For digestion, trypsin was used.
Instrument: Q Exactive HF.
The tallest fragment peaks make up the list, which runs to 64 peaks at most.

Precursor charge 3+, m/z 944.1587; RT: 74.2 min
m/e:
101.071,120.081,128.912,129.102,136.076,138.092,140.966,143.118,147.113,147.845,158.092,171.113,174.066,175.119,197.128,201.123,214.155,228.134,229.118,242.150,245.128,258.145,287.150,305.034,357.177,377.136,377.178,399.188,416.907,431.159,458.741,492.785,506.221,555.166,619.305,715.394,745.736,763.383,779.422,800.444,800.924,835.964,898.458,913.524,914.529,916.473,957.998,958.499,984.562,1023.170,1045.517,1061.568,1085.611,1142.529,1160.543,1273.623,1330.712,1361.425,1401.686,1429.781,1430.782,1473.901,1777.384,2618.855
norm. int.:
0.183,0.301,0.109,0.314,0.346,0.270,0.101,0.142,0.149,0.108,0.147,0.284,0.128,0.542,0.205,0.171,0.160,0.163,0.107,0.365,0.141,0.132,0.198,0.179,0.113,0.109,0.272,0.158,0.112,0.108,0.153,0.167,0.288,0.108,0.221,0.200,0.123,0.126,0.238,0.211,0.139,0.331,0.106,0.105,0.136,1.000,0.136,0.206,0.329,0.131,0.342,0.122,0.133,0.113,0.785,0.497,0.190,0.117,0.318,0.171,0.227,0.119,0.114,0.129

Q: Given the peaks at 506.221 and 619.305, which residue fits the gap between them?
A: Peak-to-peak difference 113.084; matches leucine or isoleucine (L/I), residue mass 113.084.

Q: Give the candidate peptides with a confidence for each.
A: FRPSLAQLATSTGVQIDEPSLLESDR
Est. probability: 99%
Other candidates: none close

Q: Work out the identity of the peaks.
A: y1 +R (175.119), y3 +SD (377.178), y4 +E (506.221), y5 +L (619.305), y8 +PSL (916.473), y8^2 (458.741), y9 +E (1045.517), y10 +D (1160.543), y11 +I (1273.623), y12 +Q (1401.686), b7 (800.444), b8 +L (913.524), b9 +A (984.562), b9^2 (492.785), b10 +T (1085.611), b13 +STG (1330.712), b14 +V (1429.781), b14^2 (715.394), b15^2 +Q (779.422), b16^2 +I (835.964), b18^2 +DE (957.998), y1-NH3 (158.092), y8-H2O (898.458), y10-H2O (1142.529), b2-NH3 (287.150), internal-SL (201.123), internal-QL-CO (214.155), internal-VQ (228.134), internal-ID (229.118), internal-QL (242.150), internal-TGV (258.145), internal-QID (357.177), Imm-Q (101.071), Imm-F (120.081), b18^2 M+1 (958.499), b14 M+1 (1430.782)

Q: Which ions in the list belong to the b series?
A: b7, b8, b9, b10, b13, b14, b15, b16 and b18.

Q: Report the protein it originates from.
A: SPbeta prophage-derived uncharacterized lipoprotein YonS (yonS, O31942), residues 120 to 145.

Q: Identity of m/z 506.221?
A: The ion y4 gives the peak at m/z 506.221; it corresponds to the last 4 residues (ESDR), charge 1+.